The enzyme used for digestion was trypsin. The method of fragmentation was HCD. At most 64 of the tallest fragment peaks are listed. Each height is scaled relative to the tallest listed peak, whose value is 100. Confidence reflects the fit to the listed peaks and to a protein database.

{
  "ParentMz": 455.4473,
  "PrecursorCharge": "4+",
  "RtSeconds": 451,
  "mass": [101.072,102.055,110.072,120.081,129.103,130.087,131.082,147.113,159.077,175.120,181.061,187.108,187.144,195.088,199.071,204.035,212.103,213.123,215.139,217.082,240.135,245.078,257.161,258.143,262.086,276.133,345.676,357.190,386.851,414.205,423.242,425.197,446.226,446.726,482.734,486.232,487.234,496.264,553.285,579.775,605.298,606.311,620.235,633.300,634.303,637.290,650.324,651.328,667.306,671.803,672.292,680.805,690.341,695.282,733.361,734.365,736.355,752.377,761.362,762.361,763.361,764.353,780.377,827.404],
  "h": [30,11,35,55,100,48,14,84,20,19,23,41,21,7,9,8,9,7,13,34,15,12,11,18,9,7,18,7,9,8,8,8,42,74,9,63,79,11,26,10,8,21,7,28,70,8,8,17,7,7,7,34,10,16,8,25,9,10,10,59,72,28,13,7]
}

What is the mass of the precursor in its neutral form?
1817.760 Da. Working: subtract the proton mass 1.00728 from the m/z, then multiply by 4.

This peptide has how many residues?
16 amino acid residues.

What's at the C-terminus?
Arginine, written R.

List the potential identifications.
1. DEDVSDGHHHHGPSHR [99%]

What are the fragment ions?
487.234,y13^3+
110.072,imm. H
217.082,a2
680.805,y12^2+
553.285,y5
175.120,y1
345.676,y6^2+
245.078,b2
102.055,imm. E
496.264,y4
690.341,y6
579.775,y10^2+
386.851,y10^3+
482.734,y8^2+
414.205,y7^2+
425.197,y11^3+
637.290,y11^2+
671.803,y12-H2O^2+
672.292,y12-NH3^2+
827.404,y7

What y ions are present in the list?
y1, y4, y5, y6, y7, y8, y10, y11, y12 and y13.